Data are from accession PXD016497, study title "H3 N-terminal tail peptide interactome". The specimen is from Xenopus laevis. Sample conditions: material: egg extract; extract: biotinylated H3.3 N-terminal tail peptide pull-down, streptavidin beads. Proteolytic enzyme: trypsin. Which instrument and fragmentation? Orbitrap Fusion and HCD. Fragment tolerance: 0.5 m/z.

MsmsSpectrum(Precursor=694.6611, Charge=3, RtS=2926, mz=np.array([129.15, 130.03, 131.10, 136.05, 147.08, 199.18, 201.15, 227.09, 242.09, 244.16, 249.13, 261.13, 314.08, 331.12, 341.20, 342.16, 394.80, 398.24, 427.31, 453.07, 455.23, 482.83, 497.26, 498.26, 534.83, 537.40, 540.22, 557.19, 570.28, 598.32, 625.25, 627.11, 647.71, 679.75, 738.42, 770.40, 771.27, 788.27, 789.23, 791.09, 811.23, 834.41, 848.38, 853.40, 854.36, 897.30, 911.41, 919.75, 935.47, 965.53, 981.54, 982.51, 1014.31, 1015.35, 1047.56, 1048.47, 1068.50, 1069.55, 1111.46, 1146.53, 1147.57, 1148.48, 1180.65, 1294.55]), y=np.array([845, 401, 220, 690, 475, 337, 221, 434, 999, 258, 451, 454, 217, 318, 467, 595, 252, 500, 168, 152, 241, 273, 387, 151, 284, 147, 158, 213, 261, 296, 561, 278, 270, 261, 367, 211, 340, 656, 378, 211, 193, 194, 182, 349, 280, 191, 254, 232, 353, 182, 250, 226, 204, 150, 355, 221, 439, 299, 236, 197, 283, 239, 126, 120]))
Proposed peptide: FGHIDMSPESQDLQVHGGK
Confidence: 99%
PTMs: none | Error: -1.0 ppm | Share of listed intensity explained: 49% | Backbone bonds with an ion: 13 of 18 | Cleavage: one end was not made by the enzyme | Residues the ladder does not order: F1-H3, M6-S7, P8-E9
Peak assignments: 129.15 y1-18 | 147.08 y1 | 244.16 y3-17 | 249.13 y5^2+ | 261.13 y3 | 314.08 a3 | 342.16 b3 | 394.80 b7^2+ | 398.24 y4 | 427.31 y8^2+ or a4 | 455.23 b4 | 497.26 y5 | 498.26 y5 13C | 534.83 y10^2+ | 570.28 b5 | 625.25 y6 | 647.71 y12^2+ | 738.42 y7 | 788.27 b7 | 789.23 b7 13C | 853.40 y8 | 911.41 b16^2+ | 981.54 y9 | 1014.31 b9 | 1015.35 b9 13C | 1068.50 y10 | 1069.55 y10 13C | 1294.55 y12